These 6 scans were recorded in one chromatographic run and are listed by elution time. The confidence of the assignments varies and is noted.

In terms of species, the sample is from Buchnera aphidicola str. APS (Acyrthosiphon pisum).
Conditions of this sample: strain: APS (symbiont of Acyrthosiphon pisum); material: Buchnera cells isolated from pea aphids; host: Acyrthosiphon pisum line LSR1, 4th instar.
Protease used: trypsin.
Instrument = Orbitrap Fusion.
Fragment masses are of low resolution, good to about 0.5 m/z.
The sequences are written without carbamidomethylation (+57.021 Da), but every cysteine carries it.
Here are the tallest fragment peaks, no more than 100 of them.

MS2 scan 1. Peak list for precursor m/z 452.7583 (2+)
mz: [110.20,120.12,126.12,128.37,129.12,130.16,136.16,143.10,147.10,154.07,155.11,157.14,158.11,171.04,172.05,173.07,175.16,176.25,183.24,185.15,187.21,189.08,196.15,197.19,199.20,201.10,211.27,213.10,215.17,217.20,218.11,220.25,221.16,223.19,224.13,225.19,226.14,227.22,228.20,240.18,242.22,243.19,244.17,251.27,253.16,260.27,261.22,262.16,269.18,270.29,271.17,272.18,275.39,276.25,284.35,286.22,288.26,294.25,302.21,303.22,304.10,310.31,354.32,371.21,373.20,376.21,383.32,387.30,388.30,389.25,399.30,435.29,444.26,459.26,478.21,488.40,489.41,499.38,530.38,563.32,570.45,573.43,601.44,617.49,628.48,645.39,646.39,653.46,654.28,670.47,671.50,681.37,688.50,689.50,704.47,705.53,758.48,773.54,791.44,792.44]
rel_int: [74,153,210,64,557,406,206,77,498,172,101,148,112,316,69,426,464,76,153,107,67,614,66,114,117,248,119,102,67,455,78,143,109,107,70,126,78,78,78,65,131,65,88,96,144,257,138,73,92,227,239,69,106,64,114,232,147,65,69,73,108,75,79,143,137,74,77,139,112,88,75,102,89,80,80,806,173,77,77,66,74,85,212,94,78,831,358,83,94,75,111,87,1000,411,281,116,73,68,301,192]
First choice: SESITVIR
Probability: 90%
Modifications: none
Elemental formula: C38H69N11O14
Monoisotopic mass: 903.5025 Da
Precursor neutral mass: 903.502 Da
Order taken from the database: S1-E2
Fragment matches:
* 175.16 = y1
* 288.26 = y2
* 387.30 = y3
* 488.40 = y4
* 601.44 = y5
* 688.50 = y6
* 217.20 = b2
* 304.10 = b3
* 157.14 = y1-H2O
* 270.29 = y2-H2O
* 670.47 = y6-H2O
* 671.50 = y6-NH3
* 199.20 = b2-H2O
* 286.22 = b3-H2O
* 399.30 = b4-H2O
* 189.08 = a2
* 489.41 = y4 iso1
* 689.50 = y6 iso1

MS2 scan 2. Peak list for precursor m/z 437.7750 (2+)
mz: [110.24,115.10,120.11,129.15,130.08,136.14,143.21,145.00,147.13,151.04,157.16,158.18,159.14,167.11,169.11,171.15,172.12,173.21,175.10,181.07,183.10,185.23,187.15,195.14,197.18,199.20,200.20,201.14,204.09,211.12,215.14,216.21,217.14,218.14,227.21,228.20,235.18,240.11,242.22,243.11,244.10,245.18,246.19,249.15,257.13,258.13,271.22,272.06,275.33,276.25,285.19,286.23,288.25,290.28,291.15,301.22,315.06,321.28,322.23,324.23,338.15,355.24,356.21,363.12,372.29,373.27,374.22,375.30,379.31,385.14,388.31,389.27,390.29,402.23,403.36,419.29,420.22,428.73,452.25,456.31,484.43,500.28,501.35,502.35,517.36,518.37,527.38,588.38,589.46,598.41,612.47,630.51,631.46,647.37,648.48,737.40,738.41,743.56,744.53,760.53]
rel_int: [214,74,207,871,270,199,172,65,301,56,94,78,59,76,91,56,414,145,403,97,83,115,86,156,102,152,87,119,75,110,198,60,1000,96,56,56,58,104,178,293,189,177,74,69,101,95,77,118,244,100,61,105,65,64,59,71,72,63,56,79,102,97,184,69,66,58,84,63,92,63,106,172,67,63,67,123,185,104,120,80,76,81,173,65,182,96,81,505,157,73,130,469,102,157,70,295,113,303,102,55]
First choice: MIELLKK
Probability: 75%
Competing matches: MIELIKK (prob. 20%)
Precursor neutral mass: 873.535 Da
Fragment matches (best match):
* 147.13 = y1
* 275.33 = y2
* 388.31 = y3
* 501.35 = y4
* 630.51 = y5
* 743.56 = y6
* 372.29 = y6++
* 245.18 = b2
* 374.22 = b3
* 129.15 = y1-H2O
* 484.43 = y4-NH3
* 612.47 = y5-H2O
* 227.21 = b2-H2O
* 356.21 = b3-H2O
* 217.14 = a2
* 428.73 = p-H2O++
* 502.35 = y4 iso1
* 631.46 = y5 iso1
* 744.53 = y6 iso1

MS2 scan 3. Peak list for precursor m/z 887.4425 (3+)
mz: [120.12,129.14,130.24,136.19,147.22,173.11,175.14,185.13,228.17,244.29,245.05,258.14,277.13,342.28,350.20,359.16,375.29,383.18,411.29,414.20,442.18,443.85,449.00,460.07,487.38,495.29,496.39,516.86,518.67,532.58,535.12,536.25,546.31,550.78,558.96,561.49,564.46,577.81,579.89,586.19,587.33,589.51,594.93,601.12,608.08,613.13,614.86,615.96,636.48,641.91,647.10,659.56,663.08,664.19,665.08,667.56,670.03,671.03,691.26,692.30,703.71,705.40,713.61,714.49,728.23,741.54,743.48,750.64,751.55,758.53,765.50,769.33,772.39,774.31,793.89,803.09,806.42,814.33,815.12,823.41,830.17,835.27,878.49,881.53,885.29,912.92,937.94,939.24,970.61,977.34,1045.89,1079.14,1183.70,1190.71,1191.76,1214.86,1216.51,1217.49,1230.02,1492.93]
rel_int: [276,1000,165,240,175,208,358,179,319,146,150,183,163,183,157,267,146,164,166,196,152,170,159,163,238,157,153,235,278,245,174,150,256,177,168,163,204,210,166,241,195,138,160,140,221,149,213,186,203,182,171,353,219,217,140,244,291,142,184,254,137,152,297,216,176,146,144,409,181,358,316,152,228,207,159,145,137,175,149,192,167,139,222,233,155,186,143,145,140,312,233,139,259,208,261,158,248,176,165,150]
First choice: unassigned
Precursor neutral mass: 2659.306 Da

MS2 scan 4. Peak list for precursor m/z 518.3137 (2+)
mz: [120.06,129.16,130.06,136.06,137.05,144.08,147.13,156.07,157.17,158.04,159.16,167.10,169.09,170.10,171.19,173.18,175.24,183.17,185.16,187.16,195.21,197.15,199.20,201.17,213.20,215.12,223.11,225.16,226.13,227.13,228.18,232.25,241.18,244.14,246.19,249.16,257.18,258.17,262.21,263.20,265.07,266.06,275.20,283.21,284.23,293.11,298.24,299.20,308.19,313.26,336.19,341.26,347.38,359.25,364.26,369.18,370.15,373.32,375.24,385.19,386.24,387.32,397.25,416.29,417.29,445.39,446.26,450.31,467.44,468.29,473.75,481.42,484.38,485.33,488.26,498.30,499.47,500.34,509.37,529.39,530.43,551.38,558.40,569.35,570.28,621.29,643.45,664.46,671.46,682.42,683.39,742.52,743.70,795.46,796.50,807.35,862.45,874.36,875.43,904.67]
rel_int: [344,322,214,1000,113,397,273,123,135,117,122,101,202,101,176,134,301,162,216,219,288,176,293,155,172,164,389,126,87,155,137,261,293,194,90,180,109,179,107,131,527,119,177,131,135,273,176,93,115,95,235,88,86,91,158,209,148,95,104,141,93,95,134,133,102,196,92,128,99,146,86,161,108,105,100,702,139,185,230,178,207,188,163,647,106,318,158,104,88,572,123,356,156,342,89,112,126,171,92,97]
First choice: unassigned
Precursor neutral mass: 1034.613 Da

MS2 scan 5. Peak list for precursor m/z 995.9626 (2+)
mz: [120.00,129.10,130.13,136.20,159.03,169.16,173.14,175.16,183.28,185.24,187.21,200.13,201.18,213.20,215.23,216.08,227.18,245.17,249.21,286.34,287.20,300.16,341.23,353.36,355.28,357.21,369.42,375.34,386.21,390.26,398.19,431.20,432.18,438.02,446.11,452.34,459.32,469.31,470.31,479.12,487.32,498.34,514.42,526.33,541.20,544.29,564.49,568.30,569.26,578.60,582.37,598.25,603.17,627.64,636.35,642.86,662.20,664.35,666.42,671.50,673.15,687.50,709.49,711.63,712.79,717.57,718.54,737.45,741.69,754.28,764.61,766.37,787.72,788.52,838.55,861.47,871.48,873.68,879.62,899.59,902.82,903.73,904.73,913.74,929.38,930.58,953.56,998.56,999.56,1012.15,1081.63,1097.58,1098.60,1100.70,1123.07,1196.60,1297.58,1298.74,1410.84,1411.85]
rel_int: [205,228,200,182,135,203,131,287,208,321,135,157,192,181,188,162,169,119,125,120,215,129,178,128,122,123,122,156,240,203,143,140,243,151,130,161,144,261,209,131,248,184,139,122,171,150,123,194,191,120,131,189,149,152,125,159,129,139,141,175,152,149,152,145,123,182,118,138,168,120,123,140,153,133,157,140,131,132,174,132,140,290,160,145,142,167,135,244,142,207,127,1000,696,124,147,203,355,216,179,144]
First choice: no reliable match
Precursor neutral mass: 1989.911 Da

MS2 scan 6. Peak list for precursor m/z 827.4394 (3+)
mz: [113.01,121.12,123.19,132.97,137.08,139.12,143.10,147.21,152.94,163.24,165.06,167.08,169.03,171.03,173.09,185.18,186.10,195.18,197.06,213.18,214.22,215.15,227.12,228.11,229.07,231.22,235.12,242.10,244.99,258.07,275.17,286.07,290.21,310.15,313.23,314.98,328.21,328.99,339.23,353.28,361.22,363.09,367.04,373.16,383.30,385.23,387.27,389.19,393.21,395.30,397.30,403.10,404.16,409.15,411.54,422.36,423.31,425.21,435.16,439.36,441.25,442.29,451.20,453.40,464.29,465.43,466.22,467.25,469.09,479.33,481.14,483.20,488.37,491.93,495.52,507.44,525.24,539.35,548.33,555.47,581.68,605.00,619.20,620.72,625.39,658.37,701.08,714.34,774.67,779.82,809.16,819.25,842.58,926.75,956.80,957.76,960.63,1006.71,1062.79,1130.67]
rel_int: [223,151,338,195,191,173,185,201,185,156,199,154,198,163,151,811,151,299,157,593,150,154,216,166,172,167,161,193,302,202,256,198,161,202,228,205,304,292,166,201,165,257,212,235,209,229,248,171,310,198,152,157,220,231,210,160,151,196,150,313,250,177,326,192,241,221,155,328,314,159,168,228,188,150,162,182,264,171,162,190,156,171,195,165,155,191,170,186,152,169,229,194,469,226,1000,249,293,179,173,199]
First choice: unknown
Precursor neutral mass: 2479.296 Da